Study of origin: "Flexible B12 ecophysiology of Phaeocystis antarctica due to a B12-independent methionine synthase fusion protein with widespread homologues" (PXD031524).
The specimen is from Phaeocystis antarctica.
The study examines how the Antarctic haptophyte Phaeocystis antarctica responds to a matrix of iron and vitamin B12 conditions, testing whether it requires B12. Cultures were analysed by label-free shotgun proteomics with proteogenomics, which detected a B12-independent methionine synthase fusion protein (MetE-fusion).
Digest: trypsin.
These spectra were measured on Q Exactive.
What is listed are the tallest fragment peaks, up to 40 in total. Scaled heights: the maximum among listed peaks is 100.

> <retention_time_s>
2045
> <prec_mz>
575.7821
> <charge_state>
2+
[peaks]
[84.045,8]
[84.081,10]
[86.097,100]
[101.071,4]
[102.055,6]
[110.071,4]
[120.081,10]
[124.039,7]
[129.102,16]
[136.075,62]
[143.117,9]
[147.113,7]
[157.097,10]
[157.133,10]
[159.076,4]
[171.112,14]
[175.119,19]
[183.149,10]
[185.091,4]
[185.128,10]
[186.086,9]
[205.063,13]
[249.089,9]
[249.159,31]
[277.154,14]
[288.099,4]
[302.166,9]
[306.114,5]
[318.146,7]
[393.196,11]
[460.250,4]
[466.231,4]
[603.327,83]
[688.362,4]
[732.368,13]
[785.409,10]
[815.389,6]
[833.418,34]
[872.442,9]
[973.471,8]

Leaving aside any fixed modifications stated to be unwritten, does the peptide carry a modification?
Yes. Mods: oxidation on M3.

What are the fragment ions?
{"175.119": "y_1", "603.327": "y_5", "302.166": "y_5++", "732.368": "y_6", "833.418": "y_7", "171.112": "b_2", "318.146": "b_3", "973.471": "y_9-CH4SO", "143.117": "a_2", "205.063": "int(GM(ox))", "249.089": "int(M(ox)T)", "288.099": "int(GM(ox)T-H2O)", "306.114": "int(GM(ox)T)", "84.045": "immonium E-H2O", "86.097": "immonium L/I", "102.055": "immonium E"}

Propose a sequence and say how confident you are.
1) LGM(ox)TEPISMR (near certain)